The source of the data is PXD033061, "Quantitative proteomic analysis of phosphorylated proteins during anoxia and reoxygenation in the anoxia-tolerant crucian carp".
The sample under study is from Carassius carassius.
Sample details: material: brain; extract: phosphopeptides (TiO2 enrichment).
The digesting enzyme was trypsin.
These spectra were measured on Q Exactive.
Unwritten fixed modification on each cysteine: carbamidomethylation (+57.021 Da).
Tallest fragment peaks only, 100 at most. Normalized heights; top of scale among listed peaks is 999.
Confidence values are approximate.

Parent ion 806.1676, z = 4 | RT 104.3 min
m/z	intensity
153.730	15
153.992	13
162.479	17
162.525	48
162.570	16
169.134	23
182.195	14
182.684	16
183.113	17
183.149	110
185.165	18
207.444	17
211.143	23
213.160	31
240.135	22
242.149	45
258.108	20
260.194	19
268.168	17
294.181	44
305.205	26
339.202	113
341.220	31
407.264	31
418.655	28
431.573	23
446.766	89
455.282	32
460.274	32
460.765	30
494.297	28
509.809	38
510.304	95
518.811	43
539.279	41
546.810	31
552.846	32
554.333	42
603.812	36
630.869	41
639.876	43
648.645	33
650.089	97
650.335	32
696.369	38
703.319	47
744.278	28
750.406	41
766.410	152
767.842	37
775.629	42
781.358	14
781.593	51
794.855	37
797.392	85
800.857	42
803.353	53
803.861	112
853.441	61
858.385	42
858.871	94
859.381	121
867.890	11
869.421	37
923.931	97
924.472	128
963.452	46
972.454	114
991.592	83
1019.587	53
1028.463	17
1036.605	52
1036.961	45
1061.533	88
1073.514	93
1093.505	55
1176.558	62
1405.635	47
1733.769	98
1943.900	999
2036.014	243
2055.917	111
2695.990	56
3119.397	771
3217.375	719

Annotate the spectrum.
260.194 is y2 | 407.264 is y3 | 554.333 is y4 | 766.410 is y6 | 853.441 is y7 | 924.472 is y8 | 1061.533 is y9 | 1176.558 is y10 | 1405.635 is y13 | 703.319 is y13^2 | 767.842 is y14^2 | 803.353 is y15^2 | 1733.769 is y16 | 923.931 is y17^2 | 1943.900 is y18 | 972.454 is y18^2 | 648.645 is y18^3 | 1093.505 is y20^2 | 1036.605 is b10 | 518.811 is b10^2 | 639.876 is b12^2 | 794.855 is y15-NH3^2 | 858.385 is y16-H2O^2 | 858.871 is y16-NH3^2 | 963.452 is y18-H2O^2 | 2055.917 is y19-NH3 | 1028.463 is y19-NH3^2 | 240.135 is b2-NH3 | 750.406 is b7-NH3 | 460.274 is b9-H2O^2 | 460.765 is b9-NH3^2 | 1019.587 is b10-NH3 | 509.809 is b10-H2O^2 | 510.304 is b10-NH3^2 | 630.869 is b12-H2O^2 | 183.149 is int(PI-CO) | 185.165 is int(IV-CO) | 211.143 is int(PI) | 213.160 is int(IV) | 242.149 is int(IQ) | 258.108 is int(AEG) | 339.202 is int(PIQ) | 455.282 is int(IVIE) | 539.279 is int(PIQAE)

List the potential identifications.
QKDKPVAGIVIEPIQAEGGDN[Deamidated]HASPDFFIK
Estimated confidence: almost certain
Also possible: none

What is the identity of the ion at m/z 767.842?
The ion y14^2 accounts for m/z 767.842: the last 14 residues (EGGDNHASPDFFIK), charge 2+.

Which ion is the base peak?
Assignment for m/z 1943.900: y18, i.e. the last 18 residues (PIQAEGGDNHASPDFFIK), charge 1+.